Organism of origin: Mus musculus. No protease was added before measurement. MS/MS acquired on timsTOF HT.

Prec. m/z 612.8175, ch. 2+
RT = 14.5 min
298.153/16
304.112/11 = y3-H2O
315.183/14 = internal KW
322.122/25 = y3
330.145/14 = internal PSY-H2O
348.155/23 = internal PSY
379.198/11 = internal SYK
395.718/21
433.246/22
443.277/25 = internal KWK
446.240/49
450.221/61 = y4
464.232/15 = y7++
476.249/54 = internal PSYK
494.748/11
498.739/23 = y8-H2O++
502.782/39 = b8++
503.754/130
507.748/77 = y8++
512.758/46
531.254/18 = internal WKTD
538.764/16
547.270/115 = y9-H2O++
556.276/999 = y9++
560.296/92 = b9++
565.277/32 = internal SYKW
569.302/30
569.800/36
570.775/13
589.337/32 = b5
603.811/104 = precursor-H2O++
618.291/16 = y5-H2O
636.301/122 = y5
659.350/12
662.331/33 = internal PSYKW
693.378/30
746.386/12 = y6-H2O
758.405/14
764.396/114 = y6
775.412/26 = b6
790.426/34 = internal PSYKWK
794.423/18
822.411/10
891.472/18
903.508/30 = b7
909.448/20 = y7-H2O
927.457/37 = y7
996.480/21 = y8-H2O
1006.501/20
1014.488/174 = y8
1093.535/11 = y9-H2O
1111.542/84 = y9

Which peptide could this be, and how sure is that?
IPSYKWKTDS
Match probability: 99%

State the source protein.
CUB and zona pellucida-like domain-containing protein 1 (Cuzd1, P70412), residues 524 to 533.

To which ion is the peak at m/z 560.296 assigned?
m/z 560.296 is due to b9++, that is, the first 9 residues (IPSYKWKTD), charge 2+.